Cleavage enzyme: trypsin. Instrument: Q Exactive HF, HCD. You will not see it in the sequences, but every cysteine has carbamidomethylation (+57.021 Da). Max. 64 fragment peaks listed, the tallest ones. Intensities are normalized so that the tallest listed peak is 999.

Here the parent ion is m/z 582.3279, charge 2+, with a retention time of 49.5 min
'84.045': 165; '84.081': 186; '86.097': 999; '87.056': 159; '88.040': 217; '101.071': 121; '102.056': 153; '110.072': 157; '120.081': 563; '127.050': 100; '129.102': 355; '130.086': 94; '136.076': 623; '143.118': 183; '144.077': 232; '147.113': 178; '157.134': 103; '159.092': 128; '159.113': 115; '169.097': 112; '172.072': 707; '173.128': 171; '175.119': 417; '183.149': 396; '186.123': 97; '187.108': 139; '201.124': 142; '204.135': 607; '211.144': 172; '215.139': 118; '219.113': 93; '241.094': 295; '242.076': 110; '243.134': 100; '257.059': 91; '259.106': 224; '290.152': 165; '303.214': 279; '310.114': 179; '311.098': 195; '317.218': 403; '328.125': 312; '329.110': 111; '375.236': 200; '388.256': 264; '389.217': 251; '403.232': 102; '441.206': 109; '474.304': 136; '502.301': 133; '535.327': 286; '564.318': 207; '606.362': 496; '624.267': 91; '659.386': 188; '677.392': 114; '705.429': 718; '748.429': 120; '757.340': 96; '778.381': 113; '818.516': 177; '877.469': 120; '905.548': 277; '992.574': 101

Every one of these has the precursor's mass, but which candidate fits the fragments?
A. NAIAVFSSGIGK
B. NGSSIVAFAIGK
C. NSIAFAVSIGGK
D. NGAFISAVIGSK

Option: B; peptide: NGSSIVAFAIGK. b and y ions matched to peaks: 3 for A, 12 for B, 2 for C and 3 for D.

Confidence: 99%
Peaks accounted for: L/I immonium 86.097; y7 705.429; b2 172.072; y2 204.135; F immonium 120.081; y6 606.362; y3 317.218; y1-H2O 129.102; b4-H2O 328.125; b3-H2O 241.094; y5 535.327; y9 905.548; y4 388.256; internal VAFA 389.217; a2 144.077; b3 259.106; K-NH3 immonium 84.081; y1 147.113; y8 818.516; internal SI-CO 173.128; internal AFA 290.152; a1 87.056; internal SI 201.124; y2-NH3 187.108; b4-NH3 329.110; b3-NH3 242.076; b5-H2O 441.206; internal AFAI 403.232; y10 992.574; y2-H2O 186.123; y1-NH3 130.086; internal AF 219.113